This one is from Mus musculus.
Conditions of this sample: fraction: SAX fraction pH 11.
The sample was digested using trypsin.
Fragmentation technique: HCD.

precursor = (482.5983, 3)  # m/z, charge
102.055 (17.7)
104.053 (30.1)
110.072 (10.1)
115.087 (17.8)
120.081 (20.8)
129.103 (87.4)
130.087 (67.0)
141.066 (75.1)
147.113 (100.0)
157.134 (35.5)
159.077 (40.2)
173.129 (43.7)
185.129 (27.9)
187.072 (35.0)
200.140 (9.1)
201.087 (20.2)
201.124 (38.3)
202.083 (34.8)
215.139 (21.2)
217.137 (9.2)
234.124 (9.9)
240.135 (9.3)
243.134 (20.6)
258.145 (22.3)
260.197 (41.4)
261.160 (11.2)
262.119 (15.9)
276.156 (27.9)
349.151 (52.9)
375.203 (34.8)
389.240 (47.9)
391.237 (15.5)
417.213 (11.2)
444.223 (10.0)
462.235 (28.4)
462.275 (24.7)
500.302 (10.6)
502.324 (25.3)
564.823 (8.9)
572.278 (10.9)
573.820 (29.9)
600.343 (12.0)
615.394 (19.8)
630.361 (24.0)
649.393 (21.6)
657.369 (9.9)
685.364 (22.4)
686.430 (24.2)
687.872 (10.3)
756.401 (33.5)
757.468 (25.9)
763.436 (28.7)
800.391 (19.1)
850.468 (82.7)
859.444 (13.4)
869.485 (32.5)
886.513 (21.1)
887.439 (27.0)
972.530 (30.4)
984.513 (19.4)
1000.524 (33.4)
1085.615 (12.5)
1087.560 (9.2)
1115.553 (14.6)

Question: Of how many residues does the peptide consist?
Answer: 13 amino acid residues.

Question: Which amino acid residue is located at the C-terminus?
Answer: That is lysine (K).

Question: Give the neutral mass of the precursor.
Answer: The neutral mass is 1444.773 Da, from (m/z − 1.00728) × 3.

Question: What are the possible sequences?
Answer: ADISREQAIAMLK
How sure: near certain, 99%

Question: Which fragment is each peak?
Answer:
  147.113 y1
  260.197 y2
  391.237 y3
  462.275 y4
  573.820 y10²⁺
  630.361 y11²⁺
  687.872 y12²⁺
  187.072 b2
  800.391 b7
  984.513 b9
  129.103 y1-H2O
  130.087 y1-NH3
  159.077 a2
  102.055 E immonium
  104.053 M immonium
Likely also present: ISNFLLEK (2+), giving b2 201.124, y2 276.156, y3 389.240, b4 462.235, y4 502.324, y5 649.393, y6 763.436, y7 850.468